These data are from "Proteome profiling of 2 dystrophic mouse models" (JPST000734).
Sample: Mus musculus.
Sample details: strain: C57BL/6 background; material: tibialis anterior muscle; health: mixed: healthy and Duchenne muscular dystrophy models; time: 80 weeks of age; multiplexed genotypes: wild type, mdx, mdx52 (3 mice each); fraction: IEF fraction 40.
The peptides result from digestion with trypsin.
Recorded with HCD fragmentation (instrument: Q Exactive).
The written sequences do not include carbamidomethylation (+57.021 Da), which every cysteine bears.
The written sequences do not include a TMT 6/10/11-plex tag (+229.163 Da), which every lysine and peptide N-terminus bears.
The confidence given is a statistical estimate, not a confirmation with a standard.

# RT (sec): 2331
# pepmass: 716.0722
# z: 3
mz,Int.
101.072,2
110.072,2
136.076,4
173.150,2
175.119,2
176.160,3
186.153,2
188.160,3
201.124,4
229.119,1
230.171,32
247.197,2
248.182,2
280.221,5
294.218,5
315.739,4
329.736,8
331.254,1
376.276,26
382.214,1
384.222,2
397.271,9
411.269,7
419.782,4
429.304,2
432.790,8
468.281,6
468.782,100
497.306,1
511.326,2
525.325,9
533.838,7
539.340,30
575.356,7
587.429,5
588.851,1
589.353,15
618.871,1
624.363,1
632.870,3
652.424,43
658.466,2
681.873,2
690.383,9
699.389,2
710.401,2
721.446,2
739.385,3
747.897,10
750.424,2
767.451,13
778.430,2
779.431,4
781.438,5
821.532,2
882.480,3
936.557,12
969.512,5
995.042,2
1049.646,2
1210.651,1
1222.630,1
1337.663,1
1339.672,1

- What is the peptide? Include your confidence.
  * KAYDLQSDN(deam)LYK, almost certain

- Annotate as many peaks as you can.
  immonium Q 101.072
immonium Y 136.076
internal DL-CO 201.124
internal DL 229.119
intact tag 230.171
b1^2 294.218
b2^2 329.736
y1 376.276
b3^2 411.269
b4^2 468.782
b5^2 525.325
y2 539.340
b1 587.429
b6^2 589.353
b7^2 632.870
y3 652.424
b2 658.466
b8-NH3^2 681.873
b8^2 690.383
prec-NH3^3 710.401
b9-NH3^2 739.385
b9^2 747.897
y4-NH3 750.424
y4 767.451
b3 821.532
y5 882.480
b4 936.557
y6 969.512
b5 1049.646
y8 1210.651

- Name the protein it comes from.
  Nebulin (Neb, A0A571BF58), residues 3612 to 3623.

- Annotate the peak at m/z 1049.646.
  m/z 1049.646, ion b5, the first 5 residues (KAYDL), charge 1+.